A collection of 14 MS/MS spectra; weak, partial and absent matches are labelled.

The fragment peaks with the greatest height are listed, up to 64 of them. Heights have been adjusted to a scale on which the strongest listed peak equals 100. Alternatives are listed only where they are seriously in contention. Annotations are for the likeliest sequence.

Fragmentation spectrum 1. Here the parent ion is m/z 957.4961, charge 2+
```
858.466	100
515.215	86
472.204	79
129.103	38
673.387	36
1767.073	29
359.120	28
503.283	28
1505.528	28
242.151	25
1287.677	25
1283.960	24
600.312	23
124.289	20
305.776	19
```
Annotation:
- y4, 600.312
- b7, 858.466
Candidate sequences:
1. KDWLFAPHYRYYVR (0.60)

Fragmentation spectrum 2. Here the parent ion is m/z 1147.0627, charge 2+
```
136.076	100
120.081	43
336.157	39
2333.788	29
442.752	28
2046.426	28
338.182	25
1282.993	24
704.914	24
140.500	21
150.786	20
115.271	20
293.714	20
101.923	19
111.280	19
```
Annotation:
- immonium F, 120.081
- immonium Y, 136.076
- b3, 336.157
- y2, 338.182
Candidate sequences:
1. TAYISIQQFTEMNLLSDYR (0.60)

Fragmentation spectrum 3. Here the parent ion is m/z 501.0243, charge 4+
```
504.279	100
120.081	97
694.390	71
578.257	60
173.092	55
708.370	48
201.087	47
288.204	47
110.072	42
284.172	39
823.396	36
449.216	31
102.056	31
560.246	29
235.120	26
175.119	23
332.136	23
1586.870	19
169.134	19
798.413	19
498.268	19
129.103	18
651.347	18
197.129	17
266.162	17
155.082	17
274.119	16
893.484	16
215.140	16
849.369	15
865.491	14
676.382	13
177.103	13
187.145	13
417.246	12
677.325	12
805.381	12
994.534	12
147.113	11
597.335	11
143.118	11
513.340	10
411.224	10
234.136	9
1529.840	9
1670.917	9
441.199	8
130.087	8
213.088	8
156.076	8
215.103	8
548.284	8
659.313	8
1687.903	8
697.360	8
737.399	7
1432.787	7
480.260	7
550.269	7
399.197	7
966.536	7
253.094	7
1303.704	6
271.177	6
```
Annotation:
- immonium E, 102.056
- immonium H, 110.072
- y1-18, 129.103
- y1-17, 130.087
- y1, 147.113
- a2, 173.092
- b2, 201.087
- y2-18, 266.162
- y2, 284.172
- y3, 399.197
- int(PVVD), 411.224
- y4-18, 480.260
- y4, 498.268
- int(PVVDH), 548.284
- y5, 597.335
- y6-18, 676.382
- y6, 694.390
- y13, 1432.787
- y14, 1529.840
- y15, 1586.870
- y16, 1687.903
Candidate sequences:
1. AEITGPDGTRLPVPVVDHK (0.99)
Elemental formula: C88H145N25O28; Mass error: -0.5 ppm; Species: Homo sapiens

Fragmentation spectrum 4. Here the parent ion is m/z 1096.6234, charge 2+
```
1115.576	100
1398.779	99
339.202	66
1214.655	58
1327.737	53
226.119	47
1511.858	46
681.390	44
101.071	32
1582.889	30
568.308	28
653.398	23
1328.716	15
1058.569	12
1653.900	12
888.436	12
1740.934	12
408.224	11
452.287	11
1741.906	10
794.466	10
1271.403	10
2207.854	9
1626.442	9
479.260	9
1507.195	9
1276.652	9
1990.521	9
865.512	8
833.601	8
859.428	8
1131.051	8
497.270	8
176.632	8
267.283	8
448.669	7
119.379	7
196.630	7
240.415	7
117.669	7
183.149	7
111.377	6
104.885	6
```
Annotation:
- immonium Q, 101.071
- a2, 183.149
- int(PQ), 226.119
- b3, 339.202
- b4, 452.287
- int(PQLSA), 497.270
- int(PQLSAA), 568.308
- a7, 653.398
- b7, 681.390
- b8, 794.466
- b9, 865.512
- y7, 888.436
- y9, 1058.569
- y10, 1115.576
- y11, 1214.655
- y12, 1327.737
- y13, 1398.779
- y14, 1511.858
- y15, 1582.889
- y16, 1653.900
- y17, 1740.934
Candidate sequences:
1. LPQLSAAIALVGGISQQLQER (0.99)
Elemental formula: C96H166N28O30; Mass error: -0.1 ppm; Species: Homo sapiens

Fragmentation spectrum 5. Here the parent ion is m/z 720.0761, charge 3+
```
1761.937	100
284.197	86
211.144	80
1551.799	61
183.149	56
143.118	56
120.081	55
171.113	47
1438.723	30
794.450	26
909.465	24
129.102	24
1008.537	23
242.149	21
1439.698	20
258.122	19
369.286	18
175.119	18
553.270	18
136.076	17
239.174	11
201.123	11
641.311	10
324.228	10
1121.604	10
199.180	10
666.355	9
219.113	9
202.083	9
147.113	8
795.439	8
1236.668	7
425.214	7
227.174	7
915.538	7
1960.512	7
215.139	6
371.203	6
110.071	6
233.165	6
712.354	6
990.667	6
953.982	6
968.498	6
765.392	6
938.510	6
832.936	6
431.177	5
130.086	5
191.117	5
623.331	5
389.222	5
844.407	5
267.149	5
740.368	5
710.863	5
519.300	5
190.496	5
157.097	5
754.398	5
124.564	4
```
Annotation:
- immonium Y, 136.076
- a2, 143.118
- b2, 171.113
- y1, 175.119
- int(IP-28), 183.149
- int(LI-28), 199.180
- int(IS), 201.123
- int(IP), 211.144
- int(LI), 227.174
- int(LQ), 242.149
- b3, 284.197
- int(LIP), 324.228
- y3, 425.214
- int(ISDD), 431.177
- y4, 553.270
- int(PLISDD), 641.311
- y5, 666.355
- y12-18^2+, 710.863
- y6, 794.450
- y14^2+, 832.936
- y8, 1008.537
- y10, 1236.668
- y12, 1438.723
- y13, 1551.799
- y15, 1761.937
Candidate sequences:
1. LGLIPLISDDIVDKLQYSR (0.99)
Elemental formula: C98H164N24O30; Mass error: +0.9 ppm; Species: Homo sapiens

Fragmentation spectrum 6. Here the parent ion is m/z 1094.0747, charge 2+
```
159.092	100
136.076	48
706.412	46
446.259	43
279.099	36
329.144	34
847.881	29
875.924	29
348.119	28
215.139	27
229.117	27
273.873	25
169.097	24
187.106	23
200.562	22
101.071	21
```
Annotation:
- immonium Q, 101.071
- immonium W, 159.092
- b2, 229.117
- y4, 446.259
- y6, 706.412
Candidate sequences:
1. IDLWNNGNLVQDVFLGEIK (0.60)

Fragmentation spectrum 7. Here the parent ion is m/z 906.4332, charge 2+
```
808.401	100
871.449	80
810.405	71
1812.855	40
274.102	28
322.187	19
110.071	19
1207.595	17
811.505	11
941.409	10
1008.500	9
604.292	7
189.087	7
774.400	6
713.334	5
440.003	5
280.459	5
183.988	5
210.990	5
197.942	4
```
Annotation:
- immonium H, 110.071
- a2, 189.087
- b3, 274.102
- y6, 604.292
- y14^2+, 713.334
- y8, 774.400
- y9, 871.449
- b9, 941.409
- y10, 1008.500
- y12, 1207.595
Candidate sequences:
1. SEGLSMAQHPGLSSGPEK (0.90)
Elemental formula: C75H122N22O28S; Mass error: -0.1 ppm; Species: Homo sapiens

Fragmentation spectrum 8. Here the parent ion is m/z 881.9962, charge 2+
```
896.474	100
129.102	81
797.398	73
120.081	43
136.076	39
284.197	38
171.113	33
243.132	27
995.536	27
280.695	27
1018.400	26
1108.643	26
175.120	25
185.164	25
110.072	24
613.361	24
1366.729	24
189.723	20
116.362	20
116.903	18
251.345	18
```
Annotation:
- y1-18, 129.102
- immonium Y, 136.076
- b2, 171.113
- int(IE), 243.132
- b3, 284.197
- y7, 797.398
- y8, 896.474
- y9, 995.536
- y10, 1108.643
- y12, 1366.729
Candidate sequences:
1. VAIIEELVVGYETSLK (0.90)
Elemental formula: C81H135N17O26; Mass error: +0.8 ppm; Species: Homo sapiens

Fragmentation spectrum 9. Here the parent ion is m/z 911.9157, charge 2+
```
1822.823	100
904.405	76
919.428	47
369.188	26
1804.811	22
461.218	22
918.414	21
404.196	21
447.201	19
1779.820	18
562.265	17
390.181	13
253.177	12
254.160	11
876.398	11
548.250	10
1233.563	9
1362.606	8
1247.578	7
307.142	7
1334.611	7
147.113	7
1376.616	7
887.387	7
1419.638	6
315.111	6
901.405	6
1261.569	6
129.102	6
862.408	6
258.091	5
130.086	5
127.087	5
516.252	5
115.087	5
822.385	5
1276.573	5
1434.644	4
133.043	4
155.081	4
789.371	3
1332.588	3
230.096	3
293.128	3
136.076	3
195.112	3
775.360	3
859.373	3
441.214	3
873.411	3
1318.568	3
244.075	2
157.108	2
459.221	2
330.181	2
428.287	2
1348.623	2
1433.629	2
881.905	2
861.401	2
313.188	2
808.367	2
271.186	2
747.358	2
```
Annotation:
- immonium C(cam), 133.043
- y1-18, 157.108
- a3, 330.181
- a8, 876.398
- b8, 904.405
- y7, 919.428
- b12, 1332.588
- precursor, 1822.823
Candidate sequences:
1. M[Oxidation]LPDC[Carbamidomethyl]LSAEGELRC[Carbamidomethyl]R (0.45)
2. DREGYAPGTEFHRC[Carbamidomethyl]K (0.05)
The evidence is split between these peptides.

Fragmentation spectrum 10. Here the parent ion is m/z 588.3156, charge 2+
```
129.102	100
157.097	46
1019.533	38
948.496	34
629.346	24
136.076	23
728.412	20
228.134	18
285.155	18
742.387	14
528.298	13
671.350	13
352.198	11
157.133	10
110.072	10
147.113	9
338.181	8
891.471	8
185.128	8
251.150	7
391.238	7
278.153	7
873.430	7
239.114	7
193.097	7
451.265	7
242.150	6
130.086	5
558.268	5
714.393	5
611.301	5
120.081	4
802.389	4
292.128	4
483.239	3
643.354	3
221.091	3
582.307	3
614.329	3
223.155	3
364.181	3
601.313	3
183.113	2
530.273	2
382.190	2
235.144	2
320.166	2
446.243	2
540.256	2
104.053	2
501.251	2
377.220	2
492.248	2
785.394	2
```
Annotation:
- immonium M, 104.053
- y1-18, 129.102
- y1-17, 130.086
- y1, 147.113
- y2, 278.153
- b6-18^2+, 320.166
- y3, 391.238
- b7, 785.394
Candidate sequences:
1. KDDARAQLMK (0.30)

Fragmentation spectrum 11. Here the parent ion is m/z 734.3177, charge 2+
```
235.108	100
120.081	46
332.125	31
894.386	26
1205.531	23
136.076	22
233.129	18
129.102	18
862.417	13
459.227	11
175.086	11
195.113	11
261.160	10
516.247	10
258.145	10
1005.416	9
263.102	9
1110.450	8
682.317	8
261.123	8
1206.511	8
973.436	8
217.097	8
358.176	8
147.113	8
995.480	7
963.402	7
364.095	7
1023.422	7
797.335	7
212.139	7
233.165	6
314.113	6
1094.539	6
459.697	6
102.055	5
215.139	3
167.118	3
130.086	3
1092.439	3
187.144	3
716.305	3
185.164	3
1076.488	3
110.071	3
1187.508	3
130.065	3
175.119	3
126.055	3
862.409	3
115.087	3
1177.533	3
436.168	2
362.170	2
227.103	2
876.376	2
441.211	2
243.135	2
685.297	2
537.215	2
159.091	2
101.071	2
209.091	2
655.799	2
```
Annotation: nothing assigned
Candidate sequences: unknown

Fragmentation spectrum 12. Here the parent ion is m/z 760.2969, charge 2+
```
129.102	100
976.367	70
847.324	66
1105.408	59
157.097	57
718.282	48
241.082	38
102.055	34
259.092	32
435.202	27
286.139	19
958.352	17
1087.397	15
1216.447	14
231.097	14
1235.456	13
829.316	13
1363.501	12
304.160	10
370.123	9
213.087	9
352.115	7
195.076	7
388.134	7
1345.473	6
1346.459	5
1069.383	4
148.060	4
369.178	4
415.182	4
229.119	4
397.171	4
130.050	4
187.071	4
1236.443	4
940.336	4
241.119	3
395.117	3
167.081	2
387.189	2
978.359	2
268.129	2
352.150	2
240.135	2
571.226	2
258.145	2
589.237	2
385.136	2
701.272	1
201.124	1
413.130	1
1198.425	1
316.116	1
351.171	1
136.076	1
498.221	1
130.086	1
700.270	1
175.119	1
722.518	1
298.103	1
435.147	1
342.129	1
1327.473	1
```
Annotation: nothing assigned
Candidate sequences: not identified

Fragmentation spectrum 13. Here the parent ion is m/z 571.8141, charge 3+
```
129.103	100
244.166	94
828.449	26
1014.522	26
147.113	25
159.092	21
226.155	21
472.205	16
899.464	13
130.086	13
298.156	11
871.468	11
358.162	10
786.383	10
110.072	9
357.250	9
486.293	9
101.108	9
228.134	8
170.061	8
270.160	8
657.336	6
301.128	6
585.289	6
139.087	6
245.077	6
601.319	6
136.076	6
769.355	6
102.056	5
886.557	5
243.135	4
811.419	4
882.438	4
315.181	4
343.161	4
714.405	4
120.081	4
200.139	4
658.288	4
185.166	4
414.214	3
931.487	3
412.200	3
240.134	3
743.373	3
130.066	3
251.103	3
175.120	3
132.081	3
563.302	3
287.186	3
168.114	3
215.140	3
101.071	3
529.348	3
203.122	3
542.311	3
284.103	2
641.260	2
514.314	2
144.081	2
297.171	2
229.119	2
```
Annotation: nothing assigned
Candidate sequences: unassigned

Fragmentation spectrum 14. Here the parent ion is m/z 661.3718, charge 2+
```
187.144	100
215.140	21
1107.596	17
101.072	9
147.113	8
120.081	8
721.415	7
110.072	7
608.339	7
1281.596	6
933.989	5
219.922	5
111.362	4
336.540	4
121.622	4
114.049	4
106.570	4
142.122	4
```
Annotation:
- immonium F, 120.081
- y1, 147.113
- a2, 187.144
- b2, 215.140
- y5, 608.339
- y6, 721.415
- y10, 1107.596
Candidate sequences:
1. TIADSLINSFLK (0.90)
Elemental formula: C60H100N14O19; Mass error: +0.1 ppm; Species: Homo sapiens

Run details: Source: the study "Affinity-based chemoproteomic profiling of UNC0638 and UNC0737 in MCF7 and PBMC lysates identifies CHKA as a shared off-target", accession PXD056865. The sample was sourced from Homo sapiens. Digestion enzyme: trypsin. For these measurements the instrument was Q Exactive. Charge deconvolution was applied to those fragments whose charge was readable.